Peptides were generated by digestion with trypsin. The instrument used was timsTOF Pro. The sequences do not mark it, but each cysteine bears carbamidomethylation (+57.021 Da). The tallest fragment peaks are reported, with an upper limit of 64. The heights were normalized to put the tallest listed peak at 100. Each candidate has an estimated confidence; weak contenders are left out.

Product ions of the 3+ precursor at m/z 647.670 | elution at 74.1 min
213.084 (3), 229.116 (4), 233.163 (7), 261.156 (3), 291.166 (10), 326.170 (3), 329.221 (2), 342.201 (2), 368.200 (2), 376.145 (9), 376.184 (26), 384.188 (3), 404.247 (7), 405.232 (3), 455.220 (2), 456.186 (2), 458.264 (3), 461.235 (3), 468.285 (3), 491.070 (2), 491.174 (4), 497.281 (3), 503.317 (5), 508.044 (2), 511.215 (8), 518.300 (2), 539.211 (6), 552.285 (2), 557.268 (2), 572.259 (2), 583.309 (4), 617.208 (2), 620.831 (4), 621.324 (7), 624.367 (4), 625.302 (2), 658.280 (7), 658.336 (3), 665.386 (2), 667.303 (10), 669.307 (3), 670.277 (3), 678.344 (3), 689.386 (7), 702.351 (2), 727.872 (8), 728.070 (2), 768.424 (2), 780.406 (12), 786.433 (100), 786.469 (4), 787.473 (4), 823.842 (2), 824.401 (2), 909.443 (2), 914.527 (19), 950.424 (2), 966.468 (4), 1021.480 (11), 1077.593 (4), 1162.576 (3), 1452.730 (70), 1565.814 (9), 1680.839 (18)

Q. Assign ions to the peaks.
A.
* 786.433 = y8
* 1452.730 = y13
* 376.184 = b3
* 914.527 = y9
* 1680.839 = y15
* 667.303 = int(PDYYK)
* 291.166 = y3
* 1565.814 = y14
* 233.163 = a2
* 404.247 = y4
* 689.386 = y7
* 539.211 = int(PDYY)
* 503.317 = y5
* 229.116 = int(LD)
* 620.831 = y11^2+
* 583.309 = int(PGEVIS)
* 1077.593 = y10
* 261.156 = b2
* 326.170 = int(DLP)
* 213.084 = int(PD)
* 678.344 = y12^2+
* 768.424 = y8-H2O
* 342.201 = int(LDL)

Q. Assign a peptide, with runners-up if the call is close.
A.
1. FLDLPDYYKPGEVISGK (99%)

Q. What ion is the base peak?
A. The m/z 786.433 peak is y8, meaning the last 8 residues (PGEVISGK), charge 1+.

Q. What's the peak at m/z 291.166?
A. The peak at m/z 291.166 comes from y3, that is, the last 3 residues (SGK), charge 1+.